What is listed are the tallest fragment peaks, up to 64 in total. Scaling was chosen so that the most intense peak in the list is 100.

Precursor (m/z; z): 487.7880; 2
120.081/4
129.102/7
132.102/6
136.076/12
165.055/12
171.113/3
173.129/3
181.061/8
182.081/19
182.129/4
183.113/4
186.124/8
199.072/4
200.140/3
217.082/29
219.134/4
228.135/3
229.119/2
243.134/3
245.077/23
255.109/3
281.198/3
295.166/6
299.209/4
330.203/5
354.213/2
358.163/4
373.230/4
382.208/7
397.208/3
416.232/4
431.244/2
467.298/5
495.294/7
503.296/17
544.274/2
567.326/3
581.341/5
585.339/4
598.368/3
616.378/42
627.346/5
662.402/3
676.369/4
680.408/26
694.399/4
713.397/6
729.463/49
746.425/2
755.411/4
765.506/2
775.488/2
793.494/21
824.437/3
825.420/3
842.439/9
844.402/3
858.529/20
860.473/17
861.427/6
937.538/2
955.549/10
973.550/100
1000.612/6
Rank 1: GKLPAGGVLY
Reliability: firm, 99%
Modified residues: none
Formula: C46H75N11O12
Calculated monoisotopic mass: 973.5597 Da
Precursor mass error: +1.8 ppm
Explained intensity: 20%
Bond coverage: 6 of 9
Protein's organism: Homo sapiens
Neutral mass: 973.561 Da
Fragment assignments:
120.081/4 <?>
129.102/7 <?>
132.102/6 <?>
136.076/12 <imm Y>
165.055/12 <?>
171.113/3 <?>
173.129/3 <?>
181.061/8 <?>
182.081/19 <y1>
182.129/4 <?>
183.113/4 <?>
186.124/8 <b2>
199.072/4 <?>
200.140/3 <?>
217.082/29 <?>
219.134/4 <?>
228.135/3 <?>
229.119/2 <?>
243.134/3 <?>
245.077/23 <?>
255.109/3 <?>
281.198/3 <b3-H2O>
295.166/6 <y2>
299.209/4 <b3>
330.203/5 <?>
354.213/2 <?>
358.163/4 <?>
373.230/4 <?>
382.208/7 <?>
397.208/3 <?>
416.232/4 <?>
431.244/2 <?>
467.298/5 <b5>
495.294/7 <?>
503.296/17 <?>
544.274/2 <?>
567.326/3 <?>
581.341/5 <b7>
585.339/4 <?>
598.368/3 <?>
616.378/42 <?>
627.346/5 <?>
662.402/3 <b8-H2O>
676.369/4 <y7>
680.408/26 <b8>
694.399/4 <?>
713.397/6 <?>
729.463/49 <?>
746.425/2 <?>
755.411/4 <?>
765.506/2 <?>
775.488/2 <b9-H2O>
793.494/21 <b9>
824.437/3 <?>
825.420/3 <?>
842.439/9 <?>
844.402/3 <?>
858.529/20 <?>
860.473/17 <?>
861.427/6 <?>
937.538/2 <?>
955.549/10 <?>
973.550/100 <?>
1000.612/6 <?>

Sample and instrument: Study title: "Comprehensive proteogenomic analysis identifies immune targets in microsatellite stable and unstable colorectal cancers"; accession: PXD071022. Sample organism: Homo sapiens. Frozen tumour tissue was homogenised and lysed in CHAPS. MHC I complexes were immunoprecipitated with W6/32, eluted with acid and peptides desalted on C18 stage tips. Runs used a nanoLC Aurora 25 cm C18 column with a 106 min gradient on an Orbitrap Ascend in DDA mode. Digestion: none; peptides measured without protease treatment. The spectra were recorded on Orbitrap Ascend.